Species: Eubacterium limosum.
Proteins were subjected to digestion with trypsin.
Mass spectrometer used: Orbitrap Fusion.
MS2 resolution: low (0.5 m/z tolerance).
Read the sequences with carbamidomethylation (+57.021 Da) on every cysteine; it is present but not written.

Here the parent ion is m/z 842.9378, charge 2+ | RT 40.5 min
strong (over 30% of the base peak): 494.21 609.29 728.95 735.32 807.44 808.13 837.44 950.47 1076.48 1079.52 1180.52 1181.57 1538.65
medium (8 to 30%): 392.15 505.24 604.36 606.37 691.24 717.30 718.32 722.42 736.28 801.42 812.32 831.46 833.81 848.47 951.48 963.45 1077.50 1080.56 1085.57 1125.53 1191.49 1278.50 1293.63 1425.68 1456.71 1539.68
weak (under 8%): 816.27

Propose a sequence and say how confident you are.
DIYITEIDIDSFIK
P(correct): 0.99

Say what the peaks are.
392.15 b3; 494.21 y4; 505.24 b4; 606.37 b5; 609.29 y5; 717.30 b6-H2O; 718.32 b6-H2O isotope; 722.42 y6; 728.95 y12++; 735.32 b6; 736.28 b6 isotope; 833.81 p-H2O++; 837.44 y7; 848.47 b7; 950.47 y8; 951.48 y8 isotope; 963.45 b8; 1076.48 b9; 1077.50 b9 isotope; 1079.52 y9; 1080.56 y9 isotope; 1180.52 y10; 1181.57 y10 isotope; 1191.49 b10; 1278.50 b11; 1293.63 y11; 1425.68 b12; 1456.71 y12; 1538.65 b13; 1539.68 b13 isotope